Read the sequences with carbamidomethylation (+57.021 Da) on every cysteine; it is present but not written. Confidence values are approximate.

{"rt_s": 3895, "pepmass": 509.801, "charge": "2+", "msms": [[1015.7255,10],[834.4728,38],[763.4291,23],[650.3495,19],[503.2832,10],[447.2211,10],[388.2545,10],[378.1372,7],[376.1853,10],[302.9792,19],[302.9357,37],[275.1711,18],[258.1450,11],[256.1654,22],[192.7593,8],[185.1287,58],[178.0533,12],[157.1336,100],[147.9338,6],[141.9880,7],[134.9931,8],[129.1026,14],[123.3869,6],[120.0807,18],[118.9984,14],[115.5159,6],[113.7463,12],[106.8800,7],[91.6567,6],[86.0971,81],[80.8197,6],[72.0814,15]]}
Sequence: ALALFDIQK
Chance of being right: 0.99
Share of listed intensity explained: 70% | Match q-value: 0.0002 | Taxon: Homo sapiens | Observed mass: 1017.587 Da | Stretches of unproven order: A1-L2, Q8-K9
What each peak is:
157.13 a2
86.10 imm(L/I)
185.13 b2
834.47 y7
763.43 y6
256.17 b3
650.35 y5
275.17 y2
120.08 imm(F)
129.10 y1-H2O
258.15 y2-NH3
503.28 y4
388.25 y3
447.22 int. ALFD
376.19 int. LFD

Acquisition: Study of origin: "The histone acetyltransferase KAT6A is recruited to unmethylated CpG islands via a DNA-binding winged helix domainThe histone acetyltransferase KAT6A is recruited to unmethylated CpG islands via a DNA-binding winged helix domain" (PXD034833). Source species: Homo sapiens. Affinity purification–mass spectrometry to identify interaction partners of the histone acetyltransferase KAT6A. FLAG-HA-tagged wild-type KAT6A, a winged helix WH1 KQ-AA DNA-binding mutant and a FLAG-HA-GFP control were stably expressed in HEK293 cells and immunoprecipitated, in biological triplicates. Recorded for this sample: strain: HEK293; material: cells; extract: FLAG immunoprecipitation. Proteolysis was carried out with trypsin. Instrument: Q Exactive HF, HCD.